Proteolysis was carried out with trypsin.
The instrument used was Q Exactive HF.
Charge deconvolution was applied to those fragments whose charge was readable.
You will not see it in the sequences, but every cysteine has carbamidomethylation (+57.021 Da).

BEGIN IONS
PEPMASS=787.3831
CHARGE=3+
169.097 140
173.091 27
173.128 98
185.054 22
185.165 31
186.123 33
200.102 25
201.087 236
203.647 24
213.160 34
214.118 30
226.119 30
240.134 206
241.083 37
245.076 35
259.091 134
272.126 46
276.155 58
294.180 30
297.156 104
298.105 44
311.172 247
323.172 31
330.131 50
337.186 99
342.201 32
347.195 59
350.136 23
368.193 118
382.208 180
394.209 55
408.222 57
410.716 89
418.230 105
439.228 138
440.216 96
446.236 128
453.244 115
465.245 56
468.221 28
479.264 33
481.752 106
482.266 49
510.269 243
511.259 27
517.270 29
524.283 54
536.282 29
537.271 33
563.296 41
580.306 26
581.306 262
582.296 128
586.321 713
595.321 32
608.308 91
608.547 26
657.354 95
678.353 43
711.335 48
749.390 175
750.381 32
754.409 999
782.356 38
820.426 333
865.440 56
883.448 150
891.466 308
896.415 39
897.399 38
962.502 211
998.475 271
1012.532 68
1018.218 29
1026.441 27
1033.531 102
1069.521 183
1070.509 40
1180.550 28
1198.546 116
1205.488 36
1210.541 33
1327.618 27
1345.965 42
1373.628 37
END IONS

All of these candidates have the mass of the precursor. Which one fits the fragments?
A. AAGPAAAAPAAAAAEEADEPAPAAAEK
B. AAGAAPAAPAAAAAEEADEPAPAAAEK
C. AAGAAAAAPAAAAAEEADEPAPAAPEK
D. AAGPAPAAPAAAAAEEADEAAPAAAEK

A = AAGPAAAAPAAAAAEEADEPAPAAAEK. A count of matched b and y ions gives 23 for A, 21 for B, 3 for C and 10 for D.

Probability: 0.99
Labelled peaks: y2 (276.155) | y3 (347.195) | y4 (418.230) | y6 (586.321) | y7 (657.354) | y8 (754.409) | y9 (883.448) | y10 (998.475) | y11 (1069.521) | y12 (1198.546) | y13 (1327.618) | b3 (200.102) | b4 (297.156) | b5 (368.193) | b6 (439.228) | b7 (510.269) | b8 (581.306) | b9 (678.353) | b10 (749.390) | b11 (820.426) | b12 (891.466) | b13 (962.502) | b14 (1033.531) | y9-H2O (865.440) | y12-H2O (1180.550) | b8-H2O (563.296) | internal PA (169.097) | internal AE-CO (173.091) | internal AE (201.087) | internal AAA (214.118) | internal AGP (226.119) | internal PAA (240.134) | internal EE-H2O (241.083) | internal DE (245.076) | internal EE (259.091) | internal AAE (272.126) | internal PAAA (311.172) | internal AEE (330.131) | internal PAPA (337.186) | internal PAAAA (382.208) | internal PAPAA (408.222) | internal PAAAE (440.216) | internal PAAAAA (453.244)